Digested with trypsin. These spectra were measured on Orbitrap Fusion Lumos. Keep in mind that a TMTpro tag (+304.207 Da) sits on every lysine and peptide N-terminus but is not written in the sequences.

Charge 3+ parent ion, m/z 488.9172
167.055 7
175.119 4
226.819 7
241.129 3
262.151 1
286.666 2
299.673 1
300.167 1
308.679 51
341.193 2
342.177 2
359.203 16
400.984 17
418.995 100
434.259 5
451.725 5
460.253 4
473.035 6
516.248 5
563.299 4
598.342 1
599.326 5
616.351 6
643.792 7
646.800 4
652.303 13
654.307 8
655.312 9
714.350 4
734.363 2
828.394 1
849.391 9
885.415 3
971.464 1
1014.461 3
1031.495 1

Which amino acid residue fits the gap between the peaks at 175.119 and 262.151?
A residue mass of 87.032, that of serine (S), matches the observed gap of 87.032.

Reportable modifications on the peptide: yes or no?
Nope.

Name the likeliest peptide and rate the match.
EEGNDTRPSR
Confidence in the match: firm

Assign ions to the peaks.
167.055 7 unassigned
175.119 4 y1
226.819 7 unassigned
241.129 3 unassigned
262.151 1 y2
286.666 2 unassigned
299.673 1 y5-H2O²⁺
300.167 1 y5-NH3²⁺
308.679 51 y5²⁺
341.193 2 y3-H2O
342.177 2 y3-NH3
359.203 16 y3
400.984 17 unassigned
418.995 100 unassigned
434.259 5 b1
451.725 5 y8²⁺
460.253 4 unassigned
473.035 6 unassigned
516.248 5 y9²⁺
563.299 4 b2
598.342 1 y5-H2O
599.326 5 y5-NH3
616.351 6 y5
643.792 7 unassigned
646.800 4 unassigned
652.303 13 unassigned
654.307 8 unassigned
655.312 9 unassigned
714.350 4 y6-NH3
734.363 2 b4
828.394 1 y7-NH3
849.391 9 b5
885.415 3 y8-NH3
971.464 1 unassigned
1014.461 3 y9-NH3
1031.495 1 y9

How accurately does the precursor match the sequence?
The calculated m/z comes out at 488.9169, for an error of +0.6 ppm.